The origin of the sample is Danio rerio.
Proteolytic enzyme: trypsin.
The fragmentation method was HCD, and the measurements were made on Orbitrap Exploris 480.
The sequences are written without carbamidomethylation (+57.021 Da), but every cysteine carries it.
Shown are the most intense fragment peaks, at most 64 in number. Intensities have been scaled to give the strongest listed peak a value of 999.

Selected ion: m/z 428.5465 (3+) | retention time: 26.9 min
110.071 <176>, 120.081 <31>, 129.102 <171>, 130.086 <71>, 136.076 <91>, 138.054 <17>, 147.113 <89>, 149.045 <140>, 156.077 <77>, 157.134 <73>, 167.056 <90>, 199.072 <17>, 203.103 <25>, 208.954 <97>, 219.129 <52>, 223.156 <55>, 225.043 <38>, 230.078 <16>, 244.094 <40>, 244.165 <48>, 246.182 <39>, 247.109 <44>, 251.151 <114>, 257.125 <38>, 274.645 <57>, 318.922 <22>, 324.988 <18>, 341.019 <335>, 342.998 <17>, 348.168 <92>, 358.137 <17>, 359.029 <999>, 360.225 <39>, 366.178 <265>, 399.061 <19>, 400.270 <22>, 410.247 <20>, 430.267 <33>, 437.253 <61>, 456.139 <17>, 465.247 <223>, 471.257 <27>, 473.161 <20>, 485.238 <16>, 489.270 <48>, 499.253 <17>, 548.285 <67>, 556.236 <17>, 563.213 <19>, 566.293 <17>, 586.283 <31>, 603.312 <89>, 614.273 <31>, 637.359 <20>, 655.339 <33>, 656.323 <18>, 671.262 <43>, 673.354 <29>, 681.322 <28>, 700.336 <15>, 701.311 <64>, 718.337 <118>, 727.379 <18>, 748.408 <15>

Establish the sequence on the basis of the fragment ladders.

The precursor is at m/z 428.5465, its charge is 3+, and its neutral mass is 1282.618 Da.

y series read C-terminus first; origin at water plus a proton (19.018):
y1 147.113: +128.095 = K
y2 246.182: +99.069 = V
y3 360.225: +114.043 = N
y4 489.270: +129.045 = E
y5 603.312: +114.042 = N
y6 718.337: +115.025 = D
From the last y ion up to MH+: 565.29 = a gap that this step does not resolve

b series (read from the N-terminus; start 1.007, a proton):
b2 251.151: +250.144 = a gap, perhaps H + L/I
b3 366.178: +115.027 = D
b4 465.247: +99.069 = V
b5 566.293: +101.046 = T
b6 681.322: +115.029 = D

Partial sequence: (250.144 Da)DVTDNENVK.

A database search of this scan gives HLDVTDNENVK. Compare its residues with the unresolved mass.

250.144: HL, 250.143 by calculation
Whole peptide: calculated 1282.615 Da, measured 1282.618.

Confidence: very high
Assignments: Imm-H 110.071; y1-H2O 129.102; y1-NH3 130.086; y1 147.113; a2 223.156; y2 246.182; b2 251.151; b5-H2O²⁺ 274.645; b3-H2O 348.168; internal-NEN 358.137; y3 360.225; b3 366.178; a4 437.253; b4 465.247; y4-H2O 471.257; internal-DNEN 473.161; y4 489.270; b5-H2O 548.285; b5 566.293; y5-NH3 586.283; y5 603.312; b6 681.322; y6-NH3 701.311; y6 718.337